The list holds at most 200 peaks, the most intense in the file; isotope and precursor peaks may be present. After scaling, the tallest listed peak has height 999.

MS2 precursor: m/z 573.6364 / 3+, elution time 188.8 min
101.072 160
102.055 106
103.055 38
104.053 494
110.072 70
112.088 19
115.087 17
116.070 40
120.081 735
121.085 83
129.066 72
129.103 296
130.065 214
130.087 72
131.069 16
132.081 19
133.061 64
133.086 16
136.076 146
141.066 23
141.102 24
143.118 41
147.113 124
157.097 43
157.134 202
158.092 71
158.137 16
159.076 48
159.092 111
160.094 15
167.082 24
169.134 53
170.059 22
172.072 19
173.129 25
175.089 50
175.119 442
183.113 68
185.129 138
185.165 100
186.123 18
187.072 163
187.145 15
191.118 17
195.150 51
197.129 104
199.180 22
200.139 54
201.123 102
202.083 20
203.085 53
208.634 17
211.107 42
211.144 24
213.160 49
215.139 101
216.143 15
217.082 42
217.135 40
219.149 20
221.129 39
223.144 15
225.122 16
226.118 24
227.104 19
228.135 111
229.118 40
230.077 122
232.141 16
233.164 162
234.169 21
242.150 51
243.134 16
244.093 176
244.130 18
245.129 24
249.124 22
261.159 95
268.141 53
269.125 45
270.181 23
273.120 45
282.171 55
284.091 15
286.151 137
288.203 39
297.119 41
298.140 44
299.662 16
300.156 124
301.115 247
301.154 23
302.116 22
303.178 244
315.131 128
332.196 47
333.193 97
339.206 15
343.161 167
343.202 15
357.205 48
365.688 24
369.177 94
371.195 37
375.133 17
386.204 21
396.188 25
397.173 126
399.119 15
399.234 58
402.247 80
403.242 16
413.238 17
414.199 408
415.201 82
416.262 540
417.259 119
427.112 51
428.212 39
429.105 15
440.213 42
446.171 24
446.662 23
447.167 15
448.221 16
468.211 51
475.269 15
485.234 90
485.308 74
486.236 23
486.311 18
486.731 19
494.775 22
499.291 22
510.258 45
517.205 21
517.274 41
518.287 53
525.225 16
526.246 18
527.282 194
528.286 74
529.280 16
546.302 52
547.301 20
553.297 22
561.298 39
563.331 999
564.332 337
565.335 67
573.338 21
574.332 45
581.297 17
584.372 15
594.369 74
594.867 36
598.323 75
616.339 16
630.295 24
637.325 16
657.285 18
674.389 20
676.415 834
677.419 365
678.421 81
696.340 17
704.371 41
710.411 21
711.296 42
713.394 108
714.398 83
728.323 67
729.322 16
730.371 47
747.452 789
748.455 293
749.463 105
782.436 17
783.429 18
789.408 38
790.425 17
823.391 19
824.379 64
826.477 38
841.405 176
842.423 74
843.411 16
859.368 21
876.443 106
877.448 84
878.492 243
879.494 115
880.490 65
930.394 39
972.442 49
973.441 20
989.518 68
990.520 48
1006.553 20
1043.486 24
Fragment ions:
ion	m/z
y4	563.331
y5	676.415
y6	747.452
F immonium	120.081
y3	416.262
M immonium	104.053
y1	175.119
b4	414.199
y5 M+1	677.419
y4 M+1	564.332
y6 M+1	748.455
internal NDA	301.115
y2	303.178
y7	878.492
internal AI-CO	157.134
b5	527.282
b8	841.405
internal DQ	244.093
b3	343.161
internal DA	187.072
internal LF-CO	233.164
Q immonium	101.072
internal AI	185.129
y2-NH3	286.151
internal ADQ	315.131
b4-NH3	397.173
internal DAI	300.156
internal ND	230.077
y7 M+1	879.494
b2	228.135
y6 M+2	749.463
internal LF	261.159
F immonium M+1	121.085
b4 M+1	415.201
y5 M+2	678.421
b6	598.323
b5 M+1	528.286
y1-NH3	158.092
y8-NH3	989.518
y4 M+2	565.335
y7 M+2	880.490
b8-NH3	824.379
y3-NH3	399.234
y4^2	282.171
a2	200.139
internal MA	203.085
y4-NH3	546.302
internal IQ	242.150
internal MA-CO	175.089
b9	972.442
internal DA-CO	159.076
y8-NH3 M+1	990.520
internal ALF	332.196
b5-NH3	510.258
b2-NH3	211.107
y9^2	561.298
internal IADQ	428.212
internal DAIA	371.195
b4-H2O	396.188
internal ADQM	446.171
b10	1043.486
internal NDA M+1	302.116
a5	499.291
internal LF-CO M+1	234.169
a4	386.204
b9 M+1	973.441
y4-NH3 M+1	547.301
internal ND-CO	202.083
y8	1006.553
R-NH3 immonium	112.088
b8-H2O	823.391
b6-NH3	581.297
internal DQM	375.133
y3^2	208.634
internal AI-CO M+1	158.137
Top candidate: INDAIADQMALFIQR, 0.99
Elemental formula: C75H123N21O23S
Theoretical neutral mass: 1717.8821 Da
Precursor mass error: +3.0 ppm
Explained intensity: 67%
Bonds covered: 13 of 14
Taxon: Homo sapiens
Order taken from the database: I1-N2

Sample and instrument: Material from Homo sapiens was analysed. The sample: method: Q Exactive, LC-MS/MS. Peptides were produced with trypsin as the protease. Spectra were acquired by HCD fragmentation.